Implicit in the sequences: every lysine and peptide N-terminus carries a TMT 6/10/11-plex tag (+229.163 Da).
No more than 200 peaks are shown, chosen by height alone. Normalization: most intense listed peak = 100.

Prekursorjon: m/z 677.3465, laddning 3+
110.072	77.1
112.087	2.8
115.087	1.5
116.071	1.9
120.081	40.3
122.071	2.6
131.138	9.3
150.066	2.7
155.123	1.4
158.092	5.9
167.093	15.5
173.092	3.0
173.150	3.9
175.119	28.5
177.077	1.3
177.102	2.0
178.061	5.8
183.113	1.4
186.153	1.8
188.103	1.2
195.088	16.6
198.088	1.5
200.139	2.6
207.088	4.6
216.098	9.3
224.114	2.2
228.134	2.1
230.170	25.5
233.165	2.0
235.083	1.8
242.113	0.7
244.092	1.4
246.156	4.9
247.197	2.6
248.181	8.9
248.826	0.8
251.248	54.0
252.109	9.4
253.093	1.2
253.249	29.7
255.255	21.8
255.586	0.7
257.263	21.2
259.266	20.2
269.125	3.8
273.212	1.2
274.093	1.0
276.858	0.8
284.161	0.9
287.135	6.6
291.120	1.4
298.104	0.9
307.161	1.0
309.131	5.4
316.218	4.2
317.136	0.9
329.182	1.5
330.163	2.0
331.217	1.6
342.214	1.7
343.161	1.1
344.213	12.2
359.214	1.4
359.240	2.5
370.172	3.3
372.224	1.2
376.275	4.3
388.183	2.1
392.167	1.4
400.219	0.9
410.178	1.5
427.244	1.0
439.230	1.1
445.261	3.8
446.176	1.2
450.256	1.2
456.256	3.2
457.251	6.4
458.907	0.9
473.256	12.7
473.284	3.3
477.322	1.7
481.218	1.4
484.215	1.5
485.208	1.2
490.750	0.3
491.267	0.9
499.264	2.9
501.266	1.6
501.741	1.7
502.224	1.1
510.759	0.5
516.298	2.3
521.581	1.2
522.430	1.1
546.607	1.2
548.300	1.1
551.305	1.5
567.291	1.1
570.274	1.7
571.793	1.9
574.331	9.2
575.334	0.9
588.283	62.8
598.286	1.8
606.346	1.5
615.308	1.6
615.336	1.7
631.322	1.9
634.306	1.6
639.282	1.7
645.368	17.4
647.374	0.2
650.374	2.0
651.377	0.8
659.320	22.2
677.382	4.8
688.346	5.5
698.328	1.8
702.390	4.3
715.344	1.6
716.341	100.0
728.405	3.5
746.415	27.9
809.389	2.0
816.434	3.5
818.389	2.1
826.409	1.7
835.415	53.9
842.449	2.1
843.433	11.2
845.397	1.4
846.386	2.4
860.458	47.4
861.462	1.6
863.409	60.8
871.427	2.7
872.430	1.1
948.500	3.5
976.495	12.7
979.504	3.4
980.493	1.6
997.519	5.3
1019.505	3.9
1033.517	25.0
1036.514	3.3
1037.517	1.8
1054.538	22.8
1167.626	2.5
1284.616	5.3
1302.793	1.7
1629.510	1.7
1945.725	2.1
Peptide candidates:
#1 NEDAGFIGHNTATNIAR (prob. 0.99)
Formula: C83[13C]4H137N26[15N]O29
Theoretical neutral mass: 2029.0180 Da
Precursor mass error: -0.2 ppm
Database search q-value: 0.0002
Protein match: SMP domain-containing protein (KIW84_056655, A0A9D4X228)
Location: 66-82
Organism: Pisum sativum
Stretches of unproven order: none
Marked peaks:
716.341: b5
110.072: immonium H
588.283: b3
863.409: b6
835.415: a6
860.458: y8
120.081: immonium F
175.119: y1
746.415: y7
230.170: tag ion
1033.517: b8
1054.538: y10
659.320: b4
645.368: y6
195.088: int(GH)
167.093: int(GH-CO)
976.495: b7
473.256: b2
344.213: b1
843.433: y8-NH3
252.109: int(HN)
131.138: reporter
216.098: int(NT)
574.331: y5
287.135: int(NTA)
158.092: y1-NH3
688.346: a5
309.131: int(GHN)
997.519: y9
1284.616: b10
246.156: y2
316.218: a1
445.261: a2
269.125: int(NTA-H2O)
728.405: y7-H2O
948.500: a7
979.504: y9-H2O
473.284: y4
456.256: y4-NH3
173.092: int(TA)
499.264: y9^2
112.087: immonium R-NH3
200.139: int(NI-CO)
1167.626: y11
359.240: y3
846.386: b6-NH3
224.114: int(HN-CO)
228.134: int(NI)
388.183: int(NTAT)
842.449: y8-H2O
631.322: a4
698.328: b5-H2O
570.274: b3-H2O
342.214: y3-NH3
861.462: y8 M+1
980.493: y9-NH3
329.182: int(TNI)
410.178: int(GHNT)
198.088: int(NT-H2O)
244.092: int(DAG)
845.397: b6-H2O
188.103: int(NT-CO)
400.219: int(ATNI)
575.334: y5 M+1
490.750: y9-NH3^2

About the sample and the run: This one is from Lathyrus oleraceus subsp. oleraceus. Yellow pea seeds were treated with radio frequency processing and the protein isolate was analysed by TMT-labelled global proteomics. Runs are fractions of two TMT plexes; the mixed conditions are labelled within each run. Protein isolate from pea seeds, TMT labelling, fractionation into 8 fractions per plex, LC-MS/MS on Q Exactive. Proteolytic enzyme: trypsin. Instrument = Q Exactive.